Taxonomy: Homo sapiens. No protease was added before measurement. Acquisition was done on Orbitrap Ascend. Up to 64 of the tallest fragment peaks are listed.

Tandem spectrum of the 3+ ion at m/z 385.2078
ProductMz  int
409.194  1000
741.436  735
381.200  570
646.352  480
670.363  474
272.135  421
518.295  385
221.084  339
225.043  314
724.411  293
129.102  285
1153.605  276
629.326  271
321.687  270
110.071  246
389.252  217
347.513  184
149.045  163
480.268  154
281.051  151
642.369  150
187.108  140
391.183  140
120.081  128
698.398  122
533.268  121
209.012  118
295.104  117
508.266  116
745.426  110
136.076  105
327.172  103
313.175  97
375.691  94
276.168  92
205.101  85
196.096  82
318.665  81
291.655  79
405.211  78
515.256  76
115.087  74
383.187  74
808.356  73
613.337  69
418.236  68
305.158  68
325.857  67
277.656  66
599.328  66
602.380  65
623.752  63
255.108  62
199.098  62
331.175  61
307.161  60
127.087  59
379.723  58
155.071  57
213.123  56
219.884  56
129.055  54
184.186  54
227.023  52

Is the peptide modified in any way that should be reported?
None.

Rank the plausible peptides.
#1 RDHVQETRL	almost certain, 99%

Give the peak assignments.
110.071	imm(H)
196.096	b3-H2O^2+
205.101	b3^2+
255.108	b2-NH3
272.135	b2
318.665	b5^2+
381.200	a3
383.187	b6^2+
389.252	y3
391.183	b3-H2O
409.194	b3
480.268	a4
508.266	b4
515.256	internal QETR
518.295	y4
629.326	y5-NH3
646.352	y5
745.426	y6
1153.605	prec